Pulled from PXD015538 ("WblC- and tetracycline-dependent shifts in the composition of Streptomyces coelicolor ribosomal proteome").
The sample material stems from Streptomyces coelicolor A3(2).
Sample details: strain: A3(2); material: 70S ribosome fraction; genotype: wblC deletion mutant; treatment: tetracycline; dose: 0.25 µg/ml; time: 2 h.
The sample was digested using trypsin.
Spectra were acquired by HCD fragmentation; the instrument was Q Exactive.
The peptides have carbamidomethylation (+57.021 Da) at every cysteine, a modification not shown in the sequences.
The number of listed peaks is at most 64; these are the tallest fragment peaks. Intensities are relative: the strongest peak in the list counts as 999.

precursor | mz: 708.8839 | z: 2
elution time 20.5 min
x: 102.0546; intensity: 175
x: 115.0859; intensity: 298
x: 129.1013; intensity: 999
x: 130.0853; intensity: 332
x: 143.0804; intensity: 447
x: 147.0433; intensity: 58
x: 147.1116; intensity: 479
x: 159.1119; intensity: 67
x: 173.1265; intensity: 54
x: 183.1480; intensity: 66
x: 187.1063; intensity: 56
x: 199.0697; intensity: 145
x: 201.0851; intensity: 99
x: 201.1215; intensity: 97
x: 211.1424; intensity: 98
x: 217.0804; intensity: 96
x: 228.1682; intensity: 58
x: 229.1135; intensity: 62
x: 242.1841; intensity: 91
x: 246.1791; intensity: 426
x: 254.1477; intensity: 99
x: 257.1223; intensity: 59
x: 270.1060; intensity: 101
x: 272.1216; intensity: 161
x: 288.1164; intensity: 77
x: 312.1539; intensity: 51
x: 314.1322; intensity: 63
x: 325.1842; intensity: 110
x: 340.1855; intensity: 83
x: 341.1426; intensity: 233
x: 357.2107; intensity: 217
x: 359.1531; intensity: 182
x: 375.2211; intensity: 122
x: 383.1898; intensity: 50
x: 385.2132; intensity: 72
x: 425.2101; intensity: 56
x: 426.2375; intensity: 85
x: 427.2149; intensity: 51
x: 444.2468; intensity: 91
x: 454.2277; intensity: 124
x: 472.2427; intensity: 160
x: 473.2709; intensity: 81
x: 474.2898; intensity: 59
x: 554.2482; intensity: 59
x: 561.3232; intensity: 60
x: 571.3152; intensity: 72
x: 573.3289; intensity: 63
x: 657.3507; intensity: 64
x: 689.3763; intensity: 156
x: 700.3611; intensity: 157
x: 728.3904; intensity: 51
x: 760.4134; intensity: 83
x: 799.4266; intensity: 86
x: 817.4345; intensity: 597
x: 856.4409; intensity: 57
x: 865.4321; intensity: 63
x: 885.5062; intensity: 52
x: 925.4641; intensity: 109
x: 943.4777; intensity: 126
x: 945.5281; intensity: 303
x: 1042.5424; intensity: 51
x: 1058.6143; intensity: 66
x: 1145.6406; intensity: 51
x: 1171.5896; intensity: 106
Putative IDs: {"AAESLKGAGASVEVK": "99%"}
Mods: none
Chemical formula: C60H105N17O22
Precursor mass error: -6.2 ppm
Share of listed intensity explained: 82%
Backbone bonds with an ion: 12 of 14
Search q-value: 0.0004
Organism: Streptomyces coelicolor
Stretches of unproven order: G9-A10
Interpreted peaks:
m/z 147.1116: y1
m/z 246.1791: y2
m/z 375.2211: y3
m/z 474.2898: y4
m/z 561.3232: y5
m/z 689.3763: y7
m/z 760.4134: y8
m/z 817.4345: y9
m/z 945.5281: y10
m/z 473.2709: y10++
m/z 1058.6143: y11
m/z 1145.6406: y12
m/z 573.3289: y12++
m/z 143.0804: b2
m/z 272.1216: b3
m/z 359.1531: b4
m/z 657.3507: b7
m/z 728.3904: b8
m/z 856.4409: b10
m/z 943.4777: b11
m/z 1042.5424: b12
m/z 1171.5896: b13
m/z 129.1013: y1-H2O
m/z 130.0853: y1-NH3
m/z 228.1682: y2-H2O
m/z 357.2107: y3-H2O
m/z 799.4266: y9-H2O
m/z 341.1426: b4-H2O
m/z 454.2277: b5-H2O
m/z 925.4641: b11-H2O
m/z 115.0859: a2
m/z 159.1119: internal-SV-CO
m/z 173.1265: internal-SL-CO
m/z 187.1063: internal-SV
m/z 199.0697: internal-ES-H2O
m/z 201.0851: internal-AE
m/z 201.1215: internal-SL
m/z 217.0804: internal-ES
m/z 242.1841: internal-LK
m/z 257.1223: internal-GAGA
m/z 270.1060: internal-AES-H2O
m/z 288.1164: internal-AES
m/z 102.0546: E immonium